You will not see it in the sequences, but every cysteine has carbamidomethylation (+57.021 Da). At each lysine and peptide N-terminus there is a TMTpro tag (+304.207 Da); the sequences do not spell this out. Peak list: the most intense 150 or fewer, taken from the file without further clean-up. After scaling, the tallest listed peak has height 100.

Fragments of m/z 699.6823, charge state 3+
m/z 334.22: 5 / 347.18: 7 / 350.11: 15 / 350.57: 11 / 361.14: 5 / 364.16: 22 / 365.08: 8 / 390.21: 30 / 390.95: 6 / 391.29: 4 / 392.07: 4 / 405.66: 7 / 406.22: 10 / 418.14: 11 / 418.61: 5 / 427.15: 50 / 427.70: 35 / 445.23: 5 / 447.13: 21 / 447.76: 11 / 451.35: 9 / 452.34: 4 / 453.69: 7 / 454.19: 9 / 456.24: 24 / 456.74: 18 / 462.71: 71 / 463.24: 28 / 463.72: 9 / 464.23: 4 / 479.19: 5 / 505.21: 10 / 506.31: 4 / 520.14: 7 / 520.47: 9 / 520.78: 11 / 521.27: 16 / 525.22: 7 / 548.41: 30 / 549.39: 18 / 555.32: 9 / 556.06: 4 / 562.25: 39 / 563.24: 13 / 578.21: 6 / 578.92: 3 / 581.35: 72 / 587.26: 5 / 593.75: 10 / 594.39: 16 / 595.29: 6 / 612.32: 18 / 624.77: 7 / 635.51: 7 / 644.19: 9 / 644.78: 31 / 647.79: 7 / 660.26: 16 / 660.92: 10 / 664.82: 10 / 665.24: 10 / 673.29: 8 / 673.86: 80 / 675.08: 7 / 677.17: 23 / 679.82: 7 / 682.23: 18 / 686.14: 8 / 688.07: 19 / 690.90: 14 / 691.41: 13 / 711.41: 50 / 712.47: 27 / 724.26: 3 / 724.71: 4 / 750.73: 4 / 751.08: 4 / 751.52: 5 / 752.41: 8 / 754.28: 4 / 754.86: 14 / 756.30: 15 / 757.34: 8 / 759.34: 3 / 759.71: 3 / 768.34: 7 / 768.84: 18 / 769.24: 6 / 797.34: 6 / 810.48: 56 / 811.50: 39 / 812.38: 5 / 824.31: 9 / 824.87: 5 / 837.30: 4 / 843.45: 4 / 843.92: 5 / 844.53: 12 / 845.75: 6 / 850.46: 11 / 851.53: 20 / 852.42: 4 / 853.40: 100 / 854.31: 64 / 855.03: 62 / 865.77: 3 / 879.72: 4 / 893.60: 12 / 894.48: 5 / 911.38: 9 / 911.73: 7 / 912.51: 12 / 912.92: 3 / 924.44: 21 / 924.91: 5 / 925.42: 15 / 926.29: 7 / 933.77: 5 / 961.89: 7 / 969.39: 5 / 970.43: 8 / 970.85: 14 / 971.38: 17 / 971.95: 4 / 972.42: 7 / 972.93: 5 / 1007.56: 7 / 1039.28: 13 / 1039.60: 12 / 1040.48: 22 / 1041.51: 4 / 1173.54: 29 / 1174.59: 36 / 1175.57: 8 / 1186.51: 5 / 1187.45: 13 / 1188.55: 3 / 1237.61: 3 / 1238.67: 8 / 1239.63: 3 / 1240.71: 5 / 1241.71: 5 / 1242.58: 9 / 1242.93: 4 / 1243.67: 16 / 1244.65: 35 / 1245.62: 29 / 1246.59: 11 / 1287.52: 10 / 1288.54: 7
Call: GYSVVTFDAPGHGDGTGR, almost certain, 99%
Mods: only the fixed ones
Molecular formula: C85[13C]7H138N24[15N]2O30
Calculated monoisotopic mass: 2096.0248 Da
Error: +0.1 ppm
Share of listed intensity explained: 35%
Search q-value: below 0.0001
Source protein: Hydrolase, putative (KY5_6755c, A0A291QJZ1)
Taxon: Streptomyces formicae
Neutral mass: 2096.025 Da
Residues whose order the peaks leave open: G1-S3, G11-H12, G15-R18
Peak identities: 390.21 y4 | 505.21 y5 | 562.25 y6 | 756.30 y8 | 853.40 y9 | 427.15 y9^2 | 924.44 y10 | 462.71 y10^2 | 520.47 y11^2 | 1186.51 y12 | 593.75 y12^2 | 1287.52 y13 | 644.78 y13^2 | 612.32 b3 | 711.41 b4 | 810.48 b5 | 1173.54 b8 | 1244.65 b9 | 690.90 b11-H2O^2 | 334.22 a1 | 506.31 y5 M+1 | 563.24 y6 M+1 | 712.47 b4 M+1 | 757.34 y8 M+1 | 854.31 y9 M+1 | 1245.62 b9 M+1 | 1288.54 y13 M+1

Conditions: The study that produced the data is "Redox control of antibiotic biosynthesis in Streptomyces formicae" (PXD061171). This one is from Streptomyces formicae. Sample details: material: whole-cell biomass; medium: SFM agar; time: 5 days growth. Proteolysis: trypsin. Fragmentation by CID; spectra measured on Orbitrap Eclipse. The fragment scans are low resolution (about ±0.5 m/z).